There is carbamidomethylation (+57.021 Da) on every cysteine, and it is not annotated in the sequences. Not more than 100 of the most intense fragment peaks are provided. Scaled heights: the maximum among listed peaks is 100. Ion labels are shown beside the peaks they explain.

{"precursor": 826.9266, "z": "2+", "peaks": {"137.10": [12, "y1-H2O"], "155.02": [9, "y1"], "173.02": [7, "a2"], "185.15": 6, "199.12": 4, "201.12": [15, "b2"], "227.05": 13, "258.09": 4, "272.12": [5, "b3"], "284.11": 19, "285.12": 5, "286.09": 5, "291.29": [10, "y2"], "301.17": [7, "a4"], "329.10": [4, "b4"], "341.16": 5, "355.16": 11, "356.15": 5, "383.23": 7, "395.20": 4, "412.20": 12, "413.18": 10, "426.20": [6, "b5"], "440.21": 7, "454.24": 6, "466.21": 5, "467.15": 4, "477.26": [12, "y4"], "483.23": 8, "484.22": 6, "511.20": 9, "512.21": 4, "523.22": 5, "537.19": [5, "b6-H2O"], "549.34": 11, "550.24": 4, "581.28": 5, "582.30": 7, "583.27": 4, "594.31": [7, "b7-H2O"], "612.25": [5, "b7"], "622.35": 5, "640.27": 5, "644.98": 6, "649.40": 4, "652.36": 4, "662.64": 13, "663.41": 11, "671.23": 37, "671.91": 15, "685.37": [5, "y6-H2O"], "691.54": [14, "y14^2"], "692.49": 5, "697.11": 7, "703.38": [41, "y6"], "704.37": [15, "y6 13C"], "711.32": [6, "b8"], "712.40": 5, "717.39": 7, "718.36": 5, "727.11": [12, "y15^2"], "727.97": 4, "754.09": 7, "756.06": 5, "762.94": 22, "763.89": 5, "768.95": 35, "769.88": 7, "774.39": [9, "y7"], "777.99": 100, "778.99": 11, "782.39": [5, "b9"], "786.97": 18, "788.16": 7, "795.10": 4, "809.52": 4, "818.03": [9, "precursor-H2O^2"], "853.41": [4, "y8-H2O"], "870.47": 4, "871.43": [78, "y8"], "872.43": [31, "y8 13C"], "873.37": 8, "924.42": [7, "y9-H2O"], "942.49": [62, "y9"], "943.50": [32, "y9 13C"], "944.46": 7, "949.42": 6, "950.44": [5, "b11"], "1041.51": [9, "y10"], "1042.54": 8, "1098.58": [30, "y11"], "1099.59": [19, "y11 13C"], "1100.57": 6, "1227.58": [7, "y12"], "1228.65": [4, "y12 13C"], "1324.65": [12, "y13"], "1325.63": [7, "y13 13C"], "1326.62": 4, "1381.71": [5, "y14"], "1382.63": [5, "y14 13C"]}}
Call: AEAGPEGVAPAPEGEK[+8.0142]K[+8.0142] - near certain
Calculated mass: 1651.8388 Da
Error: -0.1 ppm
Matched intensity: 47%

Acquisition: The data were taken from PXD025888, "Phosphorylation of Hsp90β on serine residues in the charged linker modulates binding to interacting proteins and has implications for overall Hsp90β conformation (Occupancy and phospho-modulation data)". Sample species: Homo sapiens. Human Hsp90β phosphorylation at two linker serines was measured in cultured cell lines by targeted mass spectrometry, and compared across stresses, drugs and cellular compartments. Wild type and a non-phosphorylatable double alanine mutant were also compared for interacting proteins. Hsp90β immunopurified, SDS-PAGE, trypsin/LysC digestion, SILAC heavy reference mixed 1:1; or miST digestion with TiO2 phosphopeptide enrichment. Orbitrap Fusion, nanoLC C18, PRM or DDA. Source instrument: Orbitrap Fusion. The fragment scans are low resolution (about ±0.5 m/z).